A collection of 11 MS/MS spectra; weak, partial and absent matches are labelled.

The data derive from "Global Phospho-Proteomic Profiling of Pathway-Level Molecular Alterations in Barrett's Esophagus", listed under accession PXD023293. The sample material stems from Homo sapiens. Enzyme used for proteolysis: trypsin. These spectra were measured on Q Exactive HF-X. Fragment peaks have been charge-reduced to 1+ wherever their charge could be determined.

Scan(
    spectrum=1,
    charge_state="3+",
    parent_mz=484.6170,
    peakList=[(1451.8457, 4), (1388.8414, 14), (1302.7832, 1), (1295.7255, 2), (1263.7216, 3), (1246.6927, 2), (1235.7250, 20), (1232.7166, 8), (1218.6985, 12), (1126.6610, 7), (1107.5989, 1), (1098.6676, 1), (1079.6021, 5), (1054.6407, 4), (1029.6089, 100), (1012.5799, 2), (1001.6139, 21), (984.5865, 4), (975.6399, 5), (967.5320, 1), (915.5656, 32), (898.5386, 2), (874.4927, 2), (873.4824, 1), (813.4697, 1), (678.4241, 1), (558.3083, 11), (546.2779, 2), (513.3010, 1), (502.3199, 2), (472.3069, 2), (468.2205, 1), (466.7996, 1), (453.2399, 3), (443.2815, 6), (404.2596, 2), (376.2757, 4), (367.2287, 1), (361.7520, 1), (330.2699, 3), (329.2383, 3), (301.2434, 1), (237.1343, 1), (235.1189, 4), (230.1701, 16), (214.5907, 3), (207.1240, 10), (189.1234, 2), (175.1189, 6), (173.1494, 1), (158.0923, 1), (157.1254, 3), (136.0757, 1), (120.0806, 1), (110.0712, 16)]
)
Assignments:
Imm-H: 110.0712
y2: 189.1234
internal-PH-CO: 207.1240
tag ion: 230.1701
internal-PH: 235.1189
internal-HV: 237.1343
a1: 301.2434
b1: 329.2383
b2: 443.2815
internal-K[+229.1629]N: 472.3069
b3: 558.3083
b4-NH3: 898.5386
b4: 915.5656
a5: 1001.6139
b5-NH3: 1012.5799
b5: 1029.6089
a6: 1098.6676
b6: 1126.6610
a7: 1235.7250
b7-NH3: 1246.6927
b7: 1263.7216
precursor: 1451.8457
Peptide matches: {"[+229.1629]-VNDK[+229.1629]NPHVA": 0.99}
Theoretical neutral mass: 1450.8298 Da | Backbone bonds with an ion: 7 of 8 | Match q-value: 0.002 | Protein's organism: Homo sapiens | Measured neutral mass: 1450.829 Da | Termini: one end was not made by the enzyme | Residues whose order the peaks leave open: V8-A9

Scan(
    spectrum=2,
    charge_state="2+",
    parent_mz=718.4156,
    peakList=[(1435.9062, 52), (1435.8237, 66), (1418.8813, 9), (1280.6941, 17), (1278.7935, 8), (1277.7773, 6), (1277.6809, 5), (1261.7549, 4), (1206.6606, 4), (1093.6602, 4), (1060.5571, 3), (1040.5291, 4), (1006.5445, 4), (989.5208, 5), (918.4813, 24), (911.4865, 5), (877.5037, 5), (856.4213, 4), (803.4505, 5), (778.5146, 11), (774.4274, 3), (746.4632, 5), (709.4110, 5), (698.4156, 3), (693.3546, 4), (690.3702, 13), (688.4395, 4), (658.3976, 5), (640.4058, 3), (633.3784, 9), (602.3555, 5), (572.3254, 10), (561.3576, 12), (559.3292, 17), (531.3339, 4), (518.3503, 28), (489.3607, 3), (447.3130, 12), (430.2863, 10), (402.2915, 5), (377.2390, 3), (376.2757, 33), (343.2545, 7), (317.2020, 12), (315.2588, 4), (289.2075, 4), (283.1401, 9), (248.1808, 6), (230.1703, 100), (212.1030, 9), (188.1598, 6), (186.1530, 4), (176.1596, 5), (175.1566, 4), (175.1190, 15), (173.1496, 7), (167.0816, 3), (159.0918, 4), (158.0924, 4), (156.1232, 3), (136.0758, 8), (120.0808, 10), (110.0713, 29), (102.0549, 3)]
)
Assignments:
Imm-E: 102.0549
tag ion: 230.1703
a1: 289.2075
b1: 317.2020
y1: 376.2757
a2: 402.2915
b2: 430.2863
y2: 447.3130
y3: 518.3503
a3: 531.3339
b3: 559.3292
y4: 633.3784
b4: 690.3702
precursor-H2O++: 709.4110
y5: 746.4632
b5: 803.4505
y6: 877.5037
b6: 918.4813
b7: 989.5208
y7: 1006.5445
b8: 1060.5571
precursor: 1435.8237
Peptide matches: {"[+229.1629]-SLEMLDAAK[+229.1629]": 0.99}
Theoretical neutral mass: 1434.8158 Da | Backbone bonds with an ion: 8 of 8 | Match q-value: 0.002 | Protein's organism: Homo sapiens | Measured neutral mass: 1434.817 Da | Termini: one end was not made by the enzyme | Residues whose order the peaks leave open: none

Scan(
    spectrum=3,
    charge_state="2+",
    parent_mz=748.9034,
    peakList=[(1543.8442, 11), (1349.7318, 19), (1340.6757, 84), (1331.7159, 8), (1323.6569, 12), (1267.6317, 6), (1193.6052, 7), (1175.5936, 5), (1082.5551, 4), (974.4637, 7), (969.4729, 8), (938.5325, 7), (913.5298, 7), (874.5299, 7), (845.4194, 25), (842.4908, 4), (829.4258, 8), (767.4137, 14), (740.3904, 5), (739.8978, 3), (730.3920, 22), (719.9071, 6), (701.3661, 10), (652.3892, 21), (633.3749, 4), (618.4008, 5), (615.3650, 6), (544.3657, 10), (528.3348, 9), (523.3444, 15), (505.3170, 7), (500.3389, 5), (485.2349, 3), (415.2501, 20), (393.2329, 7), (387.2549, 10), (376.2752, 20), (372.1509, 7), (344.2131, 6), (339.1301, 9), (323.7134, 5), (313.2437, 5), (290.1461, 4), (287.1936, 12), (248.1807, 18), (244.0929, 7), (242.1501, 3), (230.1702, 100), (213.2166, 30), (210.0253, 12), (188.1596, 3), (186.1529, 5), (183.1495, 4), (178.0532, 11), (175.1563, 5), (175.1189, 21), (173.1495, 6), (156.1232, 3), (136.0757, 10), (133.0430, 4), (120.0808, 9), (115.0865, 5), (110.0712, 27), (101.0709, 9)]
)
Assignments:
Imm-Q: 101.0709
Imm-F: 120.0808
tag ion: 230.1702
b1: 287.1936
a2: 387.2549
b2: 415.2501
y6++: 485.2349
a3: 500.3389
y2: 523.3444
b3: 528.3348
b4: 615.3650
y3: 652.3892
b5: 730.3920
precursor-H2O++: 739.8978
precursor-NH3++: 740.3904
y4: 767.4137
b6: 845.4194
y6: 969.4729
b7: 974.4637
y7: 1082.5551
b8: 1331.7159
Peptide matches: {"[+229.1629]-GQLSDDEK[+229.1629]F": 0.99}
Theoretical neutral mass: 1495.7924 Da | Backbone bonds with an ion: 8 of 8 | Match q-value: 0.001 | Protein's organism: Homo sapiens | Measured neutral mass: 1495.792 Da | Termini: one end was not made by the enzyme | Residues whose order the peaks leave open: none

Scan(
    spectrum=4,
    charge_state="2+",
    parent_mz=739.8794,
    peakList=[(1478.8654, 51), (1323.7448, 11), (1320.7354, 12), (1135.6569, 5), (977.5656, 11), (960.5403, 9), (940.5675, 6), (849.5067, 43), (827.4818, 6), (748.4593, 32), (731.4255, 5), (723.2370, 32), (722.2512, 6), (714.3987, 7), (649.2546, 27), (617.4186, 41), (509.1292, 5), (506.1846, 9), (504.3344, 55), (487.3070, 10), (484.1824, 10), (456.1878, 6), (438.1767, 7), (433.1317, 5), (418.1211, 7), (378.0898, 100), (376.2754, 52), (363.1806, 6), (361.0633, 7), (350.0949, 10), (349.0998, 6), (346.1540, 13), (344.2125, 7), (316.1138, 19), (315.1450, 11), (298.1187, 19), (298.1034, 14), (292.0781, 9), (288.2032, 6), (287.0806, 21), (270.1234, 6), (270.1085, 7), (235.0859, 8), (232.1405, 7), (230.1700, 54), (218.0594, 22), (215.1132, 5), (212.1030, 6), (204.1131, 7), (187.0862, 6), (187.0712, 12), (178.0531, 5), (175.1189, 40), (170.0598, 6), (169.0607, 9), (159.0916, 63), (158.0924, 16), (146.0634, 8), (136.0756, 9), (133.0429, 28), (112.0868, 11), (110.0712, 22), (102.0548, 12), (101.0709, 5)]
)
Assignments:
Imm-Q: 101.0709
a1: 102.0548
Imm-W: 159.0916
b2-H2O: 169.0607
b2: 187.0712
tag ion: 230.1700
b3-H2O: 298.1034
b3: 316.1138
y1: 376.2754
b4-H2O: 484.1824
y2-NH3: 487.3070
y2: 504.3344
y3: 617.4186
y4-NH3: 731.4255
y4: 748.4593
y5: 849.5067
y6-NH3: 960.5403
y6: 977.5656
Peptide matches: {"EGEWQTMIQK[+229.1629]": 0.99}
Theoretical neutral mass: 1477.7438 Da | Backbone bonds with an ion: 8 of 9 | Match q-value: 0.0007 | Protein's organism: Homo sapiens | Measured neutral mass: 1477.744 Da | Residues whose order the peaks leave open: E1-G2

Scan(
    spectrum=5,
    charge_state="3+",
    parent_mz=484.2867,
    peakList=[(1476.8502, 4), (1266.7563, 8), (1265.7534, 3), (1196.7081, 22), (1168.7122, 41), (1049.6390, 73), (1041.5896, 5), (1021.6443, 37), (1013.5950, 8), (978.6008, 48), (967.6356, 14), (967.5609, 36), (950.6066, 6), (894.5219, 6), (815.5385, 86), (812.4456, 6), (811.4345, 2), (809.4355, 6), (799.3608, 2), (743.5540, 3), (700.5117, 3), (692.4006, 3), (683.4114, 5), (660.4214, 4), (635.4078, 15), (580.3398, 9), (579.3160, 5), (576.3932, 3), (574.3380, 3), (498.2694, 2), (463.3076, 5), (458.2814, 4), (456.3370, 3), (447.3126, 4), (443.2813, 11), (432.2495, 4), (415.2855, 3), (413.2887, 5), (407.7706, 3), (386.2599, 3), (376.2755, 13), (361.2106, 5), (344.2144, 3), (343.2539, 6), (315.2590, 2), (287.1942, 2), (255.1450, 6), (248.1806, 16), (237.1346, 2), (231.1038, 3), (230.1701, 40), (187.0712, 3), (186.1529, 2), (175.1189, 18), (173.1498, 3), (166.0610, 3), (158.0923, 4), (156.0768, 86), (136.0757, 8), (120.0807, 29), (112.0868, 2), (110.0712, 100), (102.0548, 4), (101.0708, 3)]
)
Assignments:
Imm-H: 110.0712
Imm-F: 120.0807
Imm-Y: 136.0757
y1: 156.0768
tag ion: 230.1701
y2-H2O: 237.1346
y2: 255.1450
a1: 315.2590
b1: 343.2539
b2: 700.5117
b3: 815.5385
a4: 950.6066
b4: 978.6008
a5: 1021.6443
b5: 1049.6390
a6: 1168.7122
b6: 1196.7081
Peptide matches: {"[+229.1629]-LK[+229.1629]DYAFVH": 0.99}
Theoretical neutral mass: 1449.8386 Da | Backbone bonds with an ion: 7 of 7 | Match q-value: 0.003 | Protein's organism: Homo sapiens | Measured neutral mass: 1449.838 Da | Termini: one end was not made by the enzyme | Residues whose order the peaks leave open: none

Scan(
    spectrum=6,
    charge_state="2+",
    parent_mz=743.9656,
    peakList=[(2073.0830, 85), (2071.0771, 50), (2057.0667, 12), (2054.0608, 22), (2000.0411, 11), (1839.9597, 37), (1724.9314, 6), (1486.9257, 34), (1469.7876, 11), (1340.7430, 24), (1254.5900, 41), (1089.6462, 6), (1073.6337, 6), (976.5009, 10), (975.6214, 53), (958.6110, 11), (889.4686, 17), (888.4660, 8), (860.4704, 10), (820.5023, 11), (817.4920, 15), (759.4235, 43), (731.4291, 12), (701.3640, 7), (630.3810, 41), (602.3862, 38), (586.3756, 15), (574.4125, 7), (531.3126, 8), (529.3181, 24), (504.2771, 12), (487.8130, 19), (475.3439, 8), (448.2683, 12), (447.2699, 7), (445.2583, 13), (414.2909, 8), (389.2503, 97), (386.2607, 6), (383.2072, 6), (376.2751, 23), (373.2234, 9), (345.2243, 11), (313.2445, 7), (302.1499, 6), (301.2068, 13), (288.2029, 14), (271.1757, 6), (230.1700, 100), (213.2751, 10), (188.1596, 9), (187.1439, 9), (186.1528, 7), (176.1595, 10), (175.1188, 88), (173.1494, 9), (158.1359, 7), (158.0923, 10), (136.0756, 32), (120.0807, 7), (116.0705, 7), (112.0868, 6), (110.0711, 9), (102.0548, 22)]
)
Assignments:
tag ion: 230.1700
b1: 301.2068
y1: 376.2751
b2: 414.2909
y2: 475.3439
b3: 529.3181
y3: 574.4125
b5: 701.3640
y7: 958.6110
y8: 1073.6337
precursor: 1486.9257
Peptide matches: {"[+229.1629]-ALN[+0.9840]GDLVVVK[+229.1629]": 0.85}
Theoretical neutral mass: 1485.9172 Da | Backbone bonds with an ion: 7 of 9 | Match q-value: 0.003 | Protein's organism: Homo sapiens | Measured neutral mass: 1485.917 Da | Residues whose order the peaks leave open: G4-D5, L6-V7

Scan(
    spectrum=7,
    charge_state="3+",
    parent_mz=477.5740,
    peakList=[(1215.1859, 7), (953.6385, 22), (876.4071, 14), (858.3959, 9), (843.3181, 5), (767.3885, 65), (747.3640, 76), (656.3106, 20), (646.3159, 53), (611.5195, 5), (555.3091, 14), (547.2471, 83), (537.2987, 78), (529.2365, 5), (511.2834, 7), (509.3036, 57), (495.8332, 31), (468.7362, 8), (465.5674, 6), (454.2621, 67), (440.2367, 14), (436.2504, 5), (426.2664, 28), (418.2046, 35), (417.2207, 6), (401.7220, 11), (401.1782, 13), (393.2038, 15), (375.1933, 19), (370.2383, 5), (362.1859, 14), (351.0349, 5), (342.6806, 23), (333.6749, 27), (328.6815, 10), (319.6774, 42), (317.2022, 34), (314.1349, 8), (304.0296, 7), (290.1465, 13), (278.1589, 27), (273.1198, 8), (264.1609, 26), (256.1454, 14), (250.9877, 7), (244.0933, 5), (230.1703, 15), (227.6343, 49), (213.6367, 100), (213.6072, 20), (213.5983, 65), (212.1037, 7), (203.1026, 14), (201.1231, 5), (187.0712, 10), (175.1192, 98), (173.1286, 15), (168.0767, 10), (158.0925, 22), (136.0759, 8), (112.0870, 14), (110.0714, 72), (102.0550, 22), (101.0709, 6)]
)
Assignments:
Imm-Q: 101.0709
Imm-E: 102.0550
Imm-H: 110.0714
Imm-R-NH3: 112.0870
y1-NH3: 158.0925
internal-TV-CO: 173.1286
y1: 175.1192
internal-TV: 201.1231
b2++: 227.6343
tag ion: 230.1703
internal-QD: 244.0933
y2-NH3: 273.1198
b3++: 278.1589
y2: 290.1465
b1: 317.2022
b4-H2O++: 333.6749
b4++: 342.6806
b5++: 393.2038
y3-NH3: 401.1782
y3: 418.2046
a2: 426.2664
b2-H2O: 436.2504
b2: 454.2621
y4-H2O: 529.2365
b3-H2O: 537.2987
y4: 547.2471
b3: 555.3091
y5: 646.3159
y6: 747.3640
b5-H2O: 767.3885
y7-H2O: 858.3959
y7: 876.4071
Peptide matches: {"[+229.1629]-SHTETVEQDR": 0.99}
Theoretical neutral mass: 1429.7000 Da | Backbone bonds with an ion: 9 of 9 | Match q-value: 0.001 | Protein's organism: Homo sapiens | Measured neutral mass: 1429.700 Da | Termini: one end was not made by the enzyme | Residues whose order the peaks leave open: none

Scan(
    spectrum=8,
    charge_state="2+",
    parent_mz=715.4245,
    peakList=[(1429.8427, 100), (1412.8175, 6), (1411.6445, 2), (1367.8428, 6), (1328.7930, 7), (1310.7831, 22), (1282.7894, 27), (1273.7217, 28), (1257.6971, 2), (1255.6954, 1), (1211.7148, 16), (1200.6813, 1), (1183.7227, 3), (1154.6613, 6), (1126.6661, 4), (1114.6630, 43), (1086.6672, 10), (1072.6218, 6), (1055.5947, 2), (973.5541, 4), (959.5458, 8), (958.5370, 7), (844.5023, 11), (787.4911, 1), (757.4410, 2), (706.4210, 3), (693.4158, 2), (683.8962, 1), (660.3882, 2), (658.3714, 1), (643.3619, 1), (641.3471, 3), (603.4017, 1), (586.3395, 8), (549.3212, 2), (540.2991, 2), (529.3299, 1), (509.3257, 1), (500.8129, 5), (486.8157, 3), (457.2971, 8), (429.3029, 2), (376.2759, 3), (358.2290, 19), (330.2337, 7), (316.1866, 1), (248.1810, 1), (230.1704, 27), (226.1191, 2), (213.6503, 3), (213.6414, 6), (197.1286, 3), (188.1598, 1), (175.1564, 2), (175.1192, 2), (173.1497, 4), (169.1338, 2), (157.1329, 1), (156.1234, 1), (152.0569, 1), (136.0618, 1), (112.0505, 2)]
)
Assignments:
tag ion: 230.1704
y3: 316.1866
a1: 330.2337
b1: 358.2290
a2: 429.3029
b2: 457.2971
b5++: 500.8129
internal-GK[+229.1629]N: 529.3299
b6-NH3++: 549.3212
b3: 586.3395
b4: 643.3619
internal-EGK[+229.1629]N: 658.3714
precursor-H2O++: 706.4210
y5: 787.4911
y6: 844.5023
y7: 973.5541
y8-NH3: 1055.5947
y8: 1072.6218
a6: 1086.6672
b6: 1114.6630
a7: 1183.7227
b7: 1211.7148
a8: 1282.7894
b8: 1310.7831
precursor: 1429.8427
Peptide matches: {"[+229.1629]-QVEGK[+229.1629]NPVT": 0.99}
Theoretical neutral mass: 1428.8342 Da | Backbone bonds with an ion: 8 of 8 | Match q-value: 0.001 | Protein's organism: Homo sapiens | Measured neutral mass: 1428.834 Da | Termini: one end was not made by the enzyme | Residues whose order the peaks leave open: none

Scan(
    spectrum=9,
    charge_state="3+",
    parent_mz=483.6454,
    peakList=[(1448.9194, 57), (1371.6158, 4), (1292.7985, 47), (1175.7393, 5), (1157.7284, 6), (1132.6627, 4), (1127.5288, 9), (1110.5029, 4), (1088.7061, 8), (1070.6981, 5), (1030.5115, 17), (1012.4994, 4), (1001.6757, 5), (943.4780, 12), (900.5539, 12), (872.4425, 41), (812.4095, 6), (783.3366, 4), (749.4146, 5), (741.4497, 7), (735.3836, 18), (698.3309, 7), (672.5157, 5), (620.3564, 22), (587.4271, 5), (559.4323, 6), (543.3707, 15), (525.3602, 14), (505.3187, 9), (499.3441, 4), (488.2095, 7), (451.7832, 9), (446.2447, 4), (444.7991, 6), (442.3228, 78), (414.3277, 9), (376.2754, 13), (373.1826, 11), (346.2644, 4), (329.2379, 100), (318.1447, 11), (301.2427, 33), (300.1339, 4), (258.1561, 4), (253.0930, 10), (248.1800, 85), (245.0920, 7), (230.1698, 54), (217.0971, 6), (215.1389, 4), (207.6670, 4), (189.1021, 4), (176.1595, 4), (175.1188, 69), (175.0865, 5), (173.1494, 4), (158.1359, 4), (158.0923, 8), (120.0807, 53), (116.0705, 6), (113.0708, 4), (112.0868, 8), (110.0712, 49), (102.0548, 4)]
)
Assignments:
Imm-R-NH3: 112.0868
y1-NH3: 158.0923
y1: 175.1188
tag ion: 230.1698
b4++: 444.7991
a1: 559.4323
b1: 587.4271
a2: 672.5157
y7: 749.4146
b5: 1001.6757
b6-H2O: 1070.6981
b6: 1088.7061
b7-H2O: 1157.7284
b7: 1175.7393
precursor: 1448.9194
Peptide matches: {"[+229.1629]-K[+229.1629]ISTISSVR": 0.90}
Theoretical neutral mass: 1447.9128 Da | Backbone bonds with an ion: 7 of 8 | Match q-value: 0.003 | Protein's organism: Homo sapiens | Measured neutral mass: 1447.914 Da | Termini: one end was not made by the enzyme | Residues whose order the peaks leave open: S3-T4

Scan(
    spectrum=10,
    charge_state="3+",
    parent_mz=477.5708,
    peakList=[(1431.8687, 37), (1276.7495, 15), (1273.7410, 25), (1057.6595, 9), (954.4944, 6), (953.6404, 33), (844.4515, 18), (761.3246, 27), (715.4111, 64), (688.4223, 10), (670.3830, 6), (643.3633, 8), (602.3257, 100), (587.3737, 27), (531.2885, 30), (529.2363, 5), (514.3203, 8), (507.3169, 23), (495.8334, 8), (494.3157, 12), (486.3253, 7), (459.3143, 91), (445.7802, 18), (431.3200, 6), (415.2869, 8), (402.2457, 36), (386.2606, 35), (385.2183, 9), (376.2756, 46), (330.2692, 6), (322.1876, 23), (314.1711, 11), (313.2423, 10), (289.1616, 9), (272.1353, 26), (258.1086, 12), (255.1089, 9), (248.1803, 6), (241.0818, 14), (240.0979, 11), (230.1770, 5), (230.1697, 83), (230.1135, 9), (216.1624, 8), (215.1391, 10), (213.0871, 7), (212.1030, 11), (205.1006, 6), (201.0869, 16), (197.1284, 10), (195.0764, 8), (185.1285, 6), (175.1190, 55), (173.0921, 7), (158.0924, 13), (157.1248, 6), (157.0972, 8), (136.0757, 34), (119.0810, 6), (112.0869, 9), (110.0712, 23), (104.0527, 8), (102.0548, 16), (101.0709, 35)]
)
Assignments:
Imm-Q: 101.0709
Imm-E: 102.0548
Imm-M: 104.0527
Imm-R-NH3: 112.0869
Imm-Y: 136.0757
a2: 205.1006
tag ion: 230.1697
y1: 376.2756
y2: 507.3169
y3: 670.3830
b6: 761.3246
Peptide matches: {"TMRQEDYMK[+229.1629]": 0.55}
Measured neutral mass: 1429.691 Da

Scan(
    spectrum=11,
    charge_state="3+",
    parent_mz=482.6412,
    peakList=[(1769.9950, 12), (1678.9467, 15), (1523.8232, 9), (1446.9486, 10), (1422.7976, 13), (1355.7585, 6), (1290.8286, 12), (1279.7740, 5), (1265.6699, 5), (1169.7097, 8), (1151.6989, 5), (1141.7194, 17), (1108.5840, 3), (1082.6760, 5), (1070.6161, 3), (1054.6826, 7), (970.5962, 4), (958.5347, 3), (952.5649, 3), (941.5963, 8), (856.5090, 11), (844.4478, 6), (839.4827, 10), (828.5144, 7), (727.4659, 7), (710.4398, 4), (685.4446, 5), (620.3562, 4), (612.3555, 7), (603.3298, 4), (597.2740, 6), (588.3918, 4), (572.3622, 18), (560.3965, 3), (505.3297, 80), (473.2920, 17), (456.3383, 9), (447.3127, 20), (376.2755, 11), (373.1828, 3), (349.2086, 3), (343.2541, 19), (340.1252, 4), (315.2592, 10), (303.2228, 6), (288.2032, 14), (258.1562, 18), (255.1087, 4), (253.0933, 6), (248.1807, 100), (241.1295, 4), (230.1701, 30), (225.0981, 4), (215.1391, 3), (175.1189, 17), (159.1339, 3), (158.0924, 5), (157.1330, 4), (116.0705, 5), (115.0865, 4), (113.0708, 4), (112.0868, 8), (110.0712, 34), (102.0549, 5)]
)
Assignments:
tag ion: 230.1701
y1: 376.2755
y2: 447.3127
b2: 473.2920
y3: 560.3965
b3: 572.3622
b4: 685.4446
Peptide matches: {"K[+229.1629]DVLNSLAK[+229.1629]": 0.85}
Theoretical neutral mass: 1444.9019 Da | Backbone bonds with an ion: 6 of 8 | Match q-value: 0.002 | Protein's organism: Homo sapiens | Measured neutral mass: 1444.902 Da | Residues whose order the peaks leave open: K1-D2, N5-S6